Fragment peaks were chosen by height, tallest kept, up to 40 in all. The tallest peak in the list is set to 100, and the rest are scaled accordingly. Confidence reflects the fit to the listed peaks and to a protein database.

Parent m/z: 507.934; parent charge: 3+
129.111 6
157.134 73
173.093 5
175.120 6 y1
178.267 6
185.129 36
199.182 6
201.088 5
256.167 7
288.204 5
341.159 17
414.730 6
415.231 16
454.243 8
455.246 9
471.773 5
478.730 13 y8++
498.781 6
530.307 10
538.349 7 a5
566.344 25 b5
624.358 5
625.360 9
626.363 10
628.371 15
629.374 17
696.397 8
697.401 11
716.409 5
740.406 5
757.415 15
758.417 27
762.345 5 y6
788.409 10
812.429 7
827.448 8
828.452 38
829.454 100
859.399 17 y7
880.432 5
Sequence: RQPLAPPSSYYSR (0.90)
Mods: none
Monoisotopic mass: 1520.7736 Da
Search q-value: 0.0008
Organism: Rhizobium etli
Precursor neutral mass: 1520.780 Da
Residues whose order the peaks leave open: R1-A5, S8-S12

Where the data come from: Species sampled: Rhizobium etli CFN 42. The sample: strain: CFN42; material: bacteroids from root nodules; setting: symbiosis with Phaseolus vulgaris; time: 18 days post-inoculation. The proteins were cleaved with trypsin. The fragmentation method was HCD, and the measurements were made on LTQ.